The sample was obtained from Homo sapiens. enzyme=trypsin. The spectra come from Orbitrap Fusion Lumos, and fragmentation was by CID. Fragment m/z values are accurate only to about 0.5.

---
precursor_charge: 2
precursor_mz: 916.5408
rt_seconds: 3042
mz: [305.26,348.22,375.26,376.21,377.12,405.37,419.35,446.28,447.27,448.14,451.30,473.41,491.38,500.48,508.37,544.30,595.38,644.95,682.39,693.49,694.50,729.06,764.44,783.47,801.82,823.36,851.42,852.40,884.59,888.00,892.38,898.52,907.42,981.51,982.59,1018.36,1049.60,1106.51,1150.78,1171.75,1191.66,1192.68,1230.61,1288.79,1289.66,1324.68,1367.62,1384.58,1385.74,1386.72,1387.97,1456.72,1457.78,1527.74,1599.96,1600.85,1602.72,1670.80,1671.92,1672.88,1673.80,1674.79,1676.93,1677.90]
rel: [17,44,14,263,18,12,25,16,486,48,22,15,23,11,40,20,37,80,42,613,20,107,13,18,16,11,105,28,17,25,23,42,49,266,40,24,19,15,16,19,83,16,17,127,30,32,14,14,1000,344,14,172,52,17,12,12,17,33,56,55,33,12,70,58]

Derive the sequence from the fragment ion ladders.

The precursor ion at m/z 916.5408 carries charge 2+, so its neutral mass is 1831.067 Da.

y series, reading in from the C-terminus, initial value water plus a proton (19.018):
y1 451.30: +432.28 = K(+304.21)
y2 508.37: +57.07 = G
y3 595.38: +87.01 = S
y4 682.39: +87.01 = S
y5 783.47: +101.08 = T
y7 981.51: +198.04 = a gap that fits P + T, or V + V (order open)
y9 1191.66: +210.15 = a gap that fits L/I + P (order open)
y10 1288.79: +97.13 = P
y11 1385.74: +96.95 = P
y12 1456.72: +70.98 = A
Gap from the last y ion to MH+: 375.35 = A with the terminal +304.21

b series, N-terminal residue first, counted from a proton (1.007):
b1 376.21: +375.20 = A with the terminal +304.21
b2 447.27: +71.06 = A
b3 544.30: +97.03 = P
b? 851.42: +307.12 = residues left unassigned
b? 1049.60: +198.18 = a gap that fits P + T, or V + V (order open)
b? 1324.68: +275.08 = a gap that fits F + Q, or M(+15.99) + Q (order open)
How far from the last b ion to MH+ minus water? 489.38 = a gap that fits G + K(+304.21) (order open)

Reading, N- to C-terminus: [TMTpro]-AAPP[gap 210.15][gap 198.18]TSSGK[TMTpro] (unresolved stretches are given as masses).

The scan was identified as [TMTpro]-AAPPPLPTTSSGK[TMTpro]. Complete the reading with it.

PL weighs 210.137, for the gap of 210.15.
PT weighs 198.100, for the gap of 198.18.
Its calculated mass is 1831.070 Da, and the precursor gives 1831.067.

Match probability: 0.99
Annotated peaks:
451.30: y1
508.37: y2
595.38: y3
682.39: y4
783.47: y5
981.51: y7
1191.66: y9
1288.79: y10
644.95: y10 2+
1385.74: y11
693.49: y11 2+
1456.72: y12
729.06: y12 2+
376.21: b1
447.27: b2
544.30: b3
851.42: b6
1049.60: b8
1324.68: b11
348.22: a1
419.35: a2
907.42: precursor-H2O 2+
377.12: b1 isotope
448.14: b2 isotope
852.40: b6 isotope
982.59: y7 isotope
1192.68: y9 isotope
1289.66: y10 isotope
1386.72: y11 isotope
1457.78: y12 isotope